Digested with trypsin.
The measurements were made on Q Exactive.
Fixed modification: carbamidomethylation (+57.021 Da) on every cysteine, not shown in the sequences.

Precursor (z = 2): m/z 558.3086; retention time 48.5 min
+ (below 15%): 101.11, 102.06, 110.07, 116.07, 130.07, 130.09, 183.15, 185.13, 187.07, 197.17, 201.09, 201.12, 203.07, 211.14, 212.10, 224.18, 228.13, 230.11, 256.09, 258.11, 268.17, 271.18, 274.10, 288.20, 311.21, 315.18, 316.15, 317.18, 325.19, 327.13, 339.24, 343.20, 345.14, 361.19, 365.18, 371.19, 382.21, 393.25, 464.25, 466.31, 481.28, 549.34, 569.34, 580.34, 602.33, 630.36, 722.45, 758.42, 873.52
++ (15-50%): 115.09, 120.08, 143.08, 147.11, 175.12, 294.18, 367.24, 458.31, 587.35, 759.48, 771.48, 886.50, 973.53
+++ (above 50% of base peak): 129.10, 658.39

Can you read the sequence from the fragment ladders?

The precursor has m/z 558.3086 and charge 2+, which gives a neutral mass of 1114.603 Da.

Series: y; read from: C-terminus; start: water plus a proton (19.018):
y1 175.12: +156.10 = R
y2 288.20: +113.08 = L/I
y4 458.31: +170.11 = tentatively A + V, or G + L/I, order unknown
y5 587.35: +129.04 = E
y6 658.39: +71.04 = A
y7 771.48: +113.09 = L/I
y8 886.50: +115.02 = D
y9 973.53: +87.03 = S
What remains between the final y ion and the whole peptide (MH+)? 142.08 = perhaps A + A

b series, read from the N-terminus, beginning at a proton (1.007):
b2 143.08: +142.07 = perhaps A + A
b3 230.11: +87.03 = S
b4 345.14: +115.03 = D

These singly charged ions give only part of the sequence: [142.07 Da]SDLAE[170.11 Da]LR. Leu and Ile weigh the same, so both are written L.

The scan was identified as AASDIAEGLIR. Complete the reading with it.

142.07: AA, 142.074 by calculation
170.11: GL, 170.106 by calculation
The peptide's calculated mass is 1114.598 Da.

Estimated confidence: almost certain, 99%
Ion assignments:
| m/z | ion |
|---|---|
| 102.06 | immonium E |
| 115.09 | a2 |
| 143.08 | b2 |
| 175.12 | y1 |
| 185.13 | internal IA |
| 187.07 | internal EG |
| 201.09 | internal AE |
| 203.07 | internal SD |
| 212.10 | b3-H2O |
| 230.11 | b3 |
| 256.09 | internal ASD-H2O |
| 258.11 | internal AEG |
| 271.18 | y2-NH3 |
| 274.10 | internal ASD |
| 288.20 | y2 |
| 294.18 | y5++ |
| 316.15 | internal SDI |
| 327.13 | b4-H2O |
| 345.14 | b4 |
| 371.19 | internal IAEG |
| 458.31 | y4 |
| 569.34 | y5-H2O |
| 587.35 | y5 |
| 658.39 | y6 |
| 771.48 | y7 |
| 886.50 | y8 |
| 973.53 | y9 |
Apparently also in the isolation window: KINPLGVVFK (2+), giving y1 147.11, y3 393.25, y5 549.34, b7 722.45, y7 759.48, y8 873.52